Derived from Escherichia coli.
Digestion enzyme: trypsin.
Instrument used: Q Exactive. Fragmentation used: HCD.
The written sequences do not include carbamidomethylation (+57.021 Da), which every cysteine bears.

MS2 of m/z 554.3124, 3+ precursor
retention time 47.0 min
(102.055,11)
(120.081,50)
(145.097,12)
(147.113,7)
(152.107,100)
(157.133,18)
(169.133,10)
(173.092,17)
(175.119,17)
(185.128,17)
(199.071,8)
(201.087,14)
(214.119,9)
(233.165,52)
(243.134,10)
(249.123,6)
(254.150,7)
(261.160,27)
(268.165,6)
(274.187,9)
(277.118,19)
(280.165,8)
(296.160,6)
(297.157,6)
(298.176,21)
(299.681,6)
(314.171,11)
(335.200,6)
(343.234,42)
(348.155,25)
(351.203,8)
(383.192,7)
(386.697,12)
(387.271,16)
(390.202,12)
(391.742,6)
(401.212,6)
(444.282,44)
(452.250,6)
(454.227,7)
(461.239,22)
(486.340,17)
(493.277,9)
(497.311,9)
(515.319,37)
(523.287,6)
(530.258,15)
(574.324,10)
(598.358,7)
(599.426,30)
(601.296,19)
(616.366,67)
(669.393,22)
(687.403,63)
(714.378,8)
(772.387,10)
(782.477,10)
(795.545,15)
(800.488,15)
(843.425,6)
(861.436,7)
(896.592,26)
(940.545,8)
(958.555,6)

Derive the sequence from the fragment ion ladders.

A precursor at m/z 554.3124 with charge 3+ means a neutral mass of 1659.915 Da.

y ions read from the C-terminal end; the starting point is water plus a proton (19.018):
y1 147.113: +128.095 = K
y? 343.234: +196.121 = possibly P + V (order not shown)
y? 444.282: +101.048 = T
y? 515.319: +71.037 = A
y? 616.366: +101.047 = T
y? 687.403: +71.037 = A
y? 800.488: +113.085 = L/I
y? 958.555: +158.067 = possibly A + S, or G + T (order not shown)
Difference between MH+ and the last y ion: 702.37 = a gap, left open

Starting from a proton (1.007), the b series reads from the N-terminus:
b2 261.160: +260.153 = possibly F + L/I (order not shown)
b3 390.202: +129.042 = E
b4 461.239: +71.037 = A
b5 574.324: +113.085 = L/I
b? 861.436: +287.112 = possibly T + W (order not shown)

Joining the ladders at b 574.324 and y 958.555: 129.05 = E

These singly charged ions give only part of the sequence: [260.153 Da]EALE[158.067 Da]LATAT[196.121 Da]K. L stands for leucine or isoleucine, which have the same mass.

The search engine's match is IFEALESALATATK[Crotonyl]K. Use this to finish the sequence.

IF accounts for the 260.153 gap (calc. 260.152).
SA accounts for the 158.067 gap (calc. 158.069).
K[Crotonyl] accounts for the 196.121 gap (calc. 196.121).
Calculated mass 1659.908 Da; observed 1659.915 Da.

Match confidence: 99%
Labelled peaks:
imm. E: 102.055
imm. F: 120.081
int. AT-28: 145.097
y1: 147.113
int. AL-28: 157.133
int. AT: 173.092
int. AL: 185.128
int. EA: 201.087
a2: 233.165
int. LE: 243.134
int. FE-28: 249.123
b2: 261.160
int. FE: 277.118
int. TK[Crotonyl]-18: 280.165
int. EAL-18: 296.160
int. TK[Crotonyl]: 298.176
y5-18^2: 299.681
int. EAL: 314.171
y6-18^2: 335.200
y2: 343.234
int. FEA: 348.155
b3: 390.202
y7-18^2: 391.742
y3: 444.282
b4: 461.239
y4-18: 497.311
y4: 515.319
b5: 574.324
y5-18: 598.358
y5: 616.366
y6-18: 669.393
y6: 687.403
b7-18: 772.387
y7-18: 782.477
y7: 800.488
b8-18: 843.425
b8: 861.436
y9-18: 940.545
y9: 958.555